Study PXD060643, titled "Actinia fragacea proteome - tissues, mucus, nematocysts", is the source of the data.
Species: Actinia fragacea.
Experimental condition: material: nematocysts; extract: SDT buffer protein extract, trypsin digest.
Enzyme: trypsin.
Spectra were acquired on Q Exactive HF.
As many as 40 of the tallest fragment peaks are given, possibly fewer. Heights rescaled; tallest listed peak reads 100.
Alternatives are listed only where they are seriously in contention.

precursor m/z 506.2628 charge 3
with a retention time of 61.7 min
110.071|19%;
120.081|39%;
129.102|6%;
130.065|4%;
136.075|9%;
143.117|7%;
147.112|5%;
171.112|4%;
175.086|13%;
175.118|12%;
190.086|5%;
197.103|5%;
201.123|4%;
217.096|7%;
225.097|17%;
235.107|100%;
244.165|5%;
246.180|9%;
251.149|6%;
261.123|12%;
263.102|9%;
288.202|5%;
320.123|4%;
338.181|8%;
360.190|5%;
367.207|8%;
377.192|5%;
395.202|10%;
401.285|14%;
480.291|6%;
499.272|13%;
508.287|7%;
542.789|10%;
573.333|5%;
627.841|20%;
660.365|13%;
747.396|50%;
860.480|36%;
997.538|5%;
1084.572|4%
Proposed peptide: DFGLSHLSSGDLLR
Confidence: 99%
Could also be: none
Mass error: -1.0 ppm | Explained intensity: 80% | Backbone bonds with an ion: 11 of 13 | Source protein: GTP:AMP phosphotransferase, mitochondrial (LOC116287965, A0A6P8H2C1) | Protein positions: 56-69 | Observed mass: 1515.767 Da | Order not shown by the fragments: D1-F2, G10-D11
Fragment annotation: 110.071 [imm. H], 120.081 [imm. F], 143.117 [internal GL-CO], 171.112 [internal GL], 175.118 [y1], 197.103 [internal SH-CO], 201.123 [internal LS], 225.097 [internal SH], 235.107 [a2], 251.149 [internal HL], 263.102 [b2], 288.202 [y2], 320.123 [b3], 338.181 [internal LSH], 395.202 [internal GLSH], 401.285 [y3], 499.272 [y9^2+], 542.789 [y10^2+], 573.333 [y5], 627.841 [y12^2+], 660.365 [y6], 747.396 [y7], 860.480 [y8], 997.538 [y9], 1084.572 [y10]